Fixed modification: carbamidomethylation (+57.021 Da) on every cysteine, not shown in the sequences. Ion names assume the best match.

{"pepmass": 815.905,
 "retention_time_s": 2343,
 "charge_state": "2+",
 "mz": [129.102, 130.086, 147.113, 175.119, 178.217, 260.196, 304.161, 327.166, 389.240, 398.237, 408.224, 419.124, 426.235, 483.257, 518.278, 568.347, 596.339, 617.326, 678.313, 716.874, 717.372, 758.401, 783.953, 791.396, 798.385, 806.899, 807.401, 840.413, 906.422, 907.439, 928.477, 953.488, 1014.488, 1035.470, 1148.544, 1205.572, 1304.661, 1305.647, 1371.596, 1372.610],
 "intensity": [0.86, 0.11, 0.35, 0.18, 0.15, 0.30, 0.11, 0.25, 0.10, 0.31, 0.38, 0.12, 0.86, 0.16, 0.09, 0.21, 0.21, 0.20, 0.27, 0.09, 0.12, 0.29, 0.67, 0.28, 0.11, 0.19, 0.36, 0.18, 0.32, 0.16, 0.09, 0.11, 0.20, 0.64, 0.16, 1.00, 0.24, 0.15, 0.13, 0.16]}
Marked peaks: 147.113 y1 +K; 260.196 y2 +I; 389.240 y3 +E; 518.278 y4 +E; 678.313 y5 +C; 791.396 y6 +I; 906.422 y7 +D; 1035.470 y8 +E; 1148.544 y9 +I; 1205.572 y10 +G; 716.874 y12^2+ +KV; 327.166 b3 +(pyro)-QSK; 426.235 b4 +V; 483.257 b5 +G; 596.339 b6 +I; 840.413 b8 +ED; 953.488 b9 +I; 1371.596 b12 +CEE; 129.102 y1-18; 130.086 y1-17; 408.224 b4-18; 398.237 a4; 568.347 a6; 806.899 precursor-18^2+; 419.124 int(CEE); 717.372 y12^2+ isotope; 807.401 precursor-18^2+ isotope; 907.439 y7 isotope; 1372.610 b12 isotope
Match: (pyro)-QSKVGIEDICEEIK
Reliability: 99%
Could also be: nothing close
Molecular formula: C69H115N17O26S
Intensity explained: 78%
Cleavages seen: 12 of 13
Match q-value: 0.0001

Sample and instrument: Sample details: run type: standard; material: synthetic tryptic peptide pool. Fragmentation: HCD; instrument: Orbitrap Fusion ETD. The peptides are synthetic standards.